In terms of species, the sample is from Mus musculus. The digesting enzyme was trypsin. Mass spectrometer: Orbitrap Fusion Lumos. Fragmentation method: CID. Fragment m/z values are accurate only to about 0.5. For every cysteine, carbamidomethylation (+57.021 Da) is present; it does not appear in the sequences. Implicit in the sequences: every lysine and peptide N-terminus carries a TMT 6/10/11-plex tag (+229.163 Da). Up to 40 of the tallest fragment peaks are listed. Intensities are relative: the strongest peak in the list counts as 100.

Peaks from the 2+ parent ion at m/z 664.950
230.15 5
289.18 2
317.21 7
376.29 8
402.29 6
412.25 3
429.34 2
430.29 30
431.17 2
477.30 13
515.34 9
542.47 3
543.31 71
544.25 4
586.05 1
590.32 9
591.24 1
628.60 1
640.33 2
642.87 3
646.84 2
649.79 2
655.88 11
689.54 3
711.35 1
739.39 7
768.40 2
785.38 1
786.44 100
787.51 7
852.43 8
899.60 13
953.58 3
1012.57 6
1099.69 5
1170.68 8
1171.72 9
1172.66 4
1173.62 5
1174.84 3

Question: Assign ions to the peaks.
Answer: y1+ = 376.29, y2+ = 477.30, y3+ = 590.32, y4+ = 689.54, y5+ = 786.44, y6+ = 899.60, y7+ = 1012.57, b1+ = 317.21, b2+ = 430.29, b3+ = 543.31, b4+ = 640.33, b5+ = 739.39, b6+ = 852.43, b7+ = 953.58, b2-H2O+ = 412.25, a1+ = 289.18, a2+ = 402.29, a3+ = 515.34, precursor-H2O++ = 655.88, b2+ isotope = 431.17, b3+ isotope = 544.25, y3+ isotope = 591.24, y5+ isotope = 787.51

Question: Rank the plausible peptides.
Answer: SLLPVLTK
ID confidence: confident, 99%

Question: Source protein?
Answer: Triokinase/FMN cyclase (Tkfc, Q8VC30), residues 515 to 522.